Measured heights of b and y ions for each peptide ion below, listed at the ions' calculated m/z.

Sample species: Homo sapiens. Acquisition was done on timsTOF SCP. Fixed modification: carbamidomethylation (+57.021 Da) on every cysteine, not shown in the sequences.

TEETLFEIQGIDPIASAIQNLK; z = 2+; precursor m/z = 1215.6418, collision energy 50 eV
374.240 100 <y3>, 461.188 83 <b4>, 502.298 53 <y4>, 574.272 57 <b5>, 615.382 47 <y5>
686.420 42 <y6>, 721.340 65 <b6>, 773.452 61 <y7>, 844.489 83 <y8>, 850.383 68 <b7>
963.467 40 <b8>, 1091.526 31 <b9>, 1169.652 44 <y11>

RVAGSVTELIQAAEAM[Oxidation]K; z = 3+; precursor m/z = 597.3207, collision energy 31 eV
365.185 46 <y3>, 384.235 45 <b4>, 400.717 62 <b8++>, 439.226 46 <y8++>, 457.259 88 <b9++>
471.267 24 <b5>, 494.228 53 <y4>, 513.801 49 <b10++>, 565.265 100 <y5>, 570.336 45 <b6>
636.302 85 <y6>, 671.383 34 <b7>, 732.374 41 <y14++>, 764.361 43 <y7>, 800.426 54 <b8>
822.425 71 <b16++>, 877.445 27 <y8>, 913.510 34 <b9>, 1026.594 21 <b10>

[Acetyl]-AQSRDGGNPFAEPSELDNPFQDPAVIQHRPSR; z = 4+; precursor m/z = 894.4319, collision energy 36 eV
414.683 54 <b8++>, 463.210 55 <b9++>, 485.247 54 <b4>, 536.744 83 <b10++>, 572.263 84 <b11++>
636.784 66 <b12++>, 657.295 42 <b6>, 714.317 54 <b7>, 824.439 51 <y14++>, 828.359 65 <b8>
881.461 41 <y15++>, 938.974 100 <y16++>, 995.516 60 <y17++>, 1072.481 20 <b10>, 1143.518 35 <b11>
1152.080 51 <y20++>, 1252.120 40 <y22++>, 1272.560 27 <b12>

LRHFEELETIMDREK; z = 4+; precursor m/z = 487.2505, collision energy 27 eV
270.192 45 <b2>, 339.666 100 <y5++>, 406.706 65 <b6++>, 407.251 53 <b3>, 432.257 38 <y3>
446.731 69 <y7++>, 527.769 82 <b8++>, 547.283 73 <y4>, 554.320 28 <b4>, 578.293 88 <b9++>
678.324 65 <y5>, 683.362 41 <b5>, 791.408 56 <y6>, 812.405 55 <b6>, 1054.532 49 <b8>

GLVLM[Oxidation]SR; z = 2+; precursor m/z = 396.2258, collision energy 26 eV
262.151 42 <y2>, 270.181 39 <b3>, 409.186 64 <y3>, 522.270 100 <y4>, 530.301 35 <b5>
621.339 48 <y5>